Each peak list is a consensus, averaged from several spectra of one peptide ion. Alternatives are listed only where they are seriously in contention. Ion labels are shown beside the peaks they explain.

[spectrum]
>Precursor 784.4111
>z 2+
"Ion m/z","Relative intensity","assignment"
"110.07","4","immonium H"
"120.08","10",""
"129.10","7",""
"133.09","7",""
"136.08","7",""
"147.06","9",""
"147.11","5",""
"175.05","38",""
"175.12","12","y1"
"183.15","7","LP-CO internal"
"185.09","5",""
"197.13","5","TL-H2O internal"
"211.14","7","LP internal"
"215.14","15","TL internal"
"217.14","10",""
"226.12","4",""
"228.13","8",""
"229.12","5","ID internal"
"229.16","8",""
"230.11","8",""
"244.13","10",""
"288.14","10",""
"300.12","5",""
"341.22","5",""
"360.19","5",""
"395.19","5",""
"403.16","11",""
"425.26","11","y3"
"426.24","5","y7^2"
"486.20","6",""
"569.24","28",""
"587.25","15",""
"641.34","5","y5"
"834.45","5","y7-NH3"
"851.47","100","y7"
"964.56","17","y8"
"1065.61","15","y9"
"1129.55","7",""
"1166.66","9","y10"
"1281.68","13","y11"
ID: [Acetyl]-MIDTTLPLTDIHR [very high]
Chemical formula: C68H114N18O22S
Monoisotopic mass: 1566.8076 Da
Matched intensity: 50%

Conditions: Species: Escherichia coli. The spectra were recorded with HCD fragmentation.